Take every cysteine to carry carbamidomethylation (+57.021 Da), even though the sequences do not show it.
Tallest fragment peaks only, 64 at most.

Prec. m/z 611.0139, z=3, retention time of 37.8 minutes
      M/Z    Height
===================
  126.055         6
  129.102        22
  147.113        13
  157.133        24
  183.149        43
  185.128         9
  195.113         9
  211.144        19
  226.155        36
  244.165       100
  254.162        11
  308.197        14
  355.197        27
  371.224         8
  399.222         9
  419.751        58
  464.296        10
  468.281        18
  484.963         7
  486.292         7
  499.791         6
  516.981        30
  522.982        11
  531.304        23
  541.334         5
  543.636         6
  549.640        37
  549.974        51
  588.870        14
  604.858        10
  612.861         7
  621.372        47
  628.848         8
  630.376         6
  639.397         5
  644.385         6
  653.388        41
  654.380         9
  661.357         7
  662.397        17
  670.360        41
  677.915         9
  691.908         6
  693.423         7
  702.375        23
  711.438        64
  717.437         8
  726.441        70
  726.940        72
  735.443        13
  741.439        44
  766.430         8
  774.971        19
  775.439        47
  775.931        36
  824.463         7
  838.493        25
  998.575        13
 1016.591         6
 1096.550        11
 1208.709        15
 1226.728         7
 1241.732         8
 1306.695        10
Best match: ALPPLPRPPT(ph)PKLEPK [95%]
Formula: C83H140N21O23P; Calculated mass: 1830.0169 Da; Error: +1.6 ppm; Explained intensity: 53%; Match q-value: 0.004; Taxon: Homo sapiens; Measured neutral mass: 1830.020 Da
Annotation: 244.165: y2+, 726.940: y13-H3PO4++ iso1, 726.441: y13-H3PO4++, 711.438: y6+, 549.974: y14+++ iso1, 621.372: y11-H3PO4++, 670.360: y11++, 549.640: y14+++, 226.155: y2-H2O+, 355.197: y3-H2O+, 157.133: a2+, 129.102: y1-H2O+, 774.971: y14-H3PO4++, 468.281: y4-H2O+, 308.197: LPP internal, 147.113: y1+, 464.296: PLPR internal, 185.128: b2+, 677.915: y12-H3PO4++, 1241.732: y11-H3PO4+, 766.430: y13-H2O++, 661.357: y11-H2O++, 486.292: y4+, 693.423: y6-H2O+

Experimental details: Sample organism: Homo sapiens. Sample conditions: strain: HEK293T; material: cells; treatment: paclitaxel (mitotic arrest); time: mitosis; medium: DMEM with 10% fetal bovine serum; extract: anti-FLAG immunoprecipitation, in-gel digest. Protein cleavage by trypsin. Acquired on Q Exactive HF with HCD.